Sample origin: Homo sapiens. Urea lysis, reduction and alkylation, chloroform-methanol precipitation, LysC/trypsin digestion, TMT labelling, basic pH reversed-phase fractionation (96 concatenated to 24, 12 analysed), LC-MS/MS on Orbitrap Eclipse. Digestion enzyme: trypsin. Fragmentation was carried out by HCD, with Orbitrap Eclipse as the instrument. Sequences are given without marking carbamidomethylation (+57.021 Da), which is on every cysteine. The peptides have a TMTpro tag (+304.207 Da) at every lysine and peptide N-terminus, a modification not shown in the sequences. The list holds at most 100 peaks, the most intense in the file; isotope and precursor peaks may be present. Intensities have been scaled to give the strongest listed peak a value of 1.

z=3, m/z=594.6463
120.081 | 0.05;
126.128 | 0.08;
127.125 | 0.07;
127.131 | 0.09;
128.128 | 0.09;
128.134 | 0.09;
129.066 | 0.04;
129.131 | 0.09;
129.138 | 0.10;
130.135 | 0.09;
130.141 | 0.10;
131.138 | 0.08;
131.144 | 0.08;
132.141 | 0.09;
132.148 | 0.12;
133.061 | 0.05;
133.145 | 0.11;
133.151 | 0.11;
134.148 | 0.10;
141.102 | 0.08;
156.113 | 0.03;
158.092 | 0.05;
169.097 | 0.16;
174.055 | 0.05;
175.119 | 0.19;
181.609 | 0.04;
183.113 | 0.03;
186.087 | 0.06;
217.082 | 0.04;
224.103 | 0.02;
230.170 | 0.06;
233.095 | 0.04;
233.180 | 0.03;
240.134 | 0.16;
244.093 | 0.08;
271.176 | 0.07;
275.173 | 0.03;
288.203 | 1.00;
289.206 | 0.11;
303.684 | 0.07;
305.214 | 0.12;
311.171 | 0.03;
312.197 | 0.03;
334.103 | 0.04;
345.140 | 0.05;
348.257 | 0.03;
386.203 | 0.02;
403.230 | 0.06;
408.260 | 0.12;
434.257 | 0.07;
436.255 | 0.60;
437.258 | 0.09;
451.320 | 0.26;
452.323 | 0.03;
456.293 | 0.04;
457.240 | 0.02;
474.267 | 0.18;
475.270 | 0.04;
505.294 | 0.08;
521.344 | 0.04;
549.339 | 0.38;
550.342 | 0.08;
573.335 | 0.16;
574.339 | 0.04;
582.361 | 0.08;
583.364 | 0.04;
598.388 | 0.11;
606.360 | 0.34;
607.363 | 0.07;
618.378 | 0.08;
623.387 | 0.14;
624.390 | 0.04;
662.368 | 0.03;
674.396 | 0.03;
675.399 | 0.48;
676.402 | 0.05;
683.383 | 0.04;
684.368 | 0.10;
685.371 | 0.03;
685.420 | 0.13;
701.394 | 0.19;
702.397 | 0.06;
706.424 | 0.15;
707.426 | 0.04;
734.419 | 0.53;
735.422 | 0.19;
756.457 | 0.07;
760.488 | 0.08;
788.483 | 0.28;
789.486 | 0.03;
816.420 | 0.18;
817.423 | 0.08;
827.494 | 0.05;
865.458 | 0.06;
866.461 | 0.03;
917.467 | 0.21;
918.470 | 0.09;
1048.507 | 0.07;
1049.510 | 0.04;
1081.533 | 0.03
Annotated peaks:
y1 +R	175.119
y2 +L	288.203
y3 +D	403.230
y4 +A	474.267
y5 +V	573.335
y6 +Q	701.394
y7 +D	816.420
y8 +T	917.467
y9 +M	1048.507
b1 +M	436.255
b2 +L	549.339
b3 +G	606.360
b4 +Q	734.419
b5 +M	865.458
b7 +TD	1081.533
y1-NH3	158.092
y2-NH3	271.176
y3-NH3	386.203
y4-NH3	457.240
y6-H2O	683.383
y6-NH3	684.368
a1	408.260
a2	521.344
a4	706.424
internal GQ	186.087
internal TD	217.082
internal MT	233.095
internal DQ	244.093
internal TDQ	345.140
cleaved tag	305.214
reporter	126.128
reporter	127.125
reporter	127.131
reporter	128.128
reporter	128.134
reporter	129.131
reporter	129.138
reporter	130.135
reporter	130.141
reporter	131.138
reporter	131.144
reporter	132.141
reporter	132.148
reporter	133.145
reporter	133.151
reporter	134.148
y2 iso1	289.206
b1 iso1	437.258
y4 iso1	475.270
b2 iso1	550.342
y5 iso1	574.339
b3 iso1	607.363
y6-NH3 iso1	685.371
y6 iso1	702.397
a4 iso1	707.426
b4 iso1	735.422
y7 iso1	817.423
b5 iso1	866.461
y8 iso1	918.470
y9 iso1	1049.510
Candidate: MLGQMTDQVADLR (secure)
Chemical formula: C68[13C]7H129N19[15N]2O24S2 | Calculated monoisotopic mass: 1780.9136 Da | Precursor mass error: +1.9 ppm | Share of listed intensity explained: 70% | Cleavages seen: 12 of 12 | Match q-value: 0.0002 | Protein's organism: Homo sapiens